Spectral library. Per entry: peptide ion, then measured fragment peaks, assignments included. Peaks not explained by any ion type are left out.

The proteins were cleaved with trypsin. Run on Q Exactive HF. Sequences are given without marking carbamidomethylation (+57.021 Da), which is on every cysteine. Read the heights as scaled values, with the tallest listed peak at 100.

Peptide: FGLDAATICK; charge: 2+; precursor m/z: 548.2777
84.081, int 29 (imm. K-NH3)
86.097, int 100 (imm. L/I)
120.081, int 61 (imm. F)
129.102, int 26 (y1-H2O)
130.087, int 10 (y1-NH3)
143.118, int 8 (GL-CO internal)
147.112, int 16 (y1)
155.082, int 3 (AT-H2O internal)
159.077, int 2 (DA-CO internal)
171.112, int 2 (GL internal)
173.093, int 3 (AT internal)
177.102, int 2 (a2)
187.073, int 2 (DA internal)
201.124, int 9 (LD-CO internal)
205.098, int 8 (b2)
229.118, int 4 (LD internal)
307.144, int 8 (y2)
420.227, int 3 (y3)
663.353, int 4 (y6)
778.378, int 4 (y7)
Chance of being right: 99%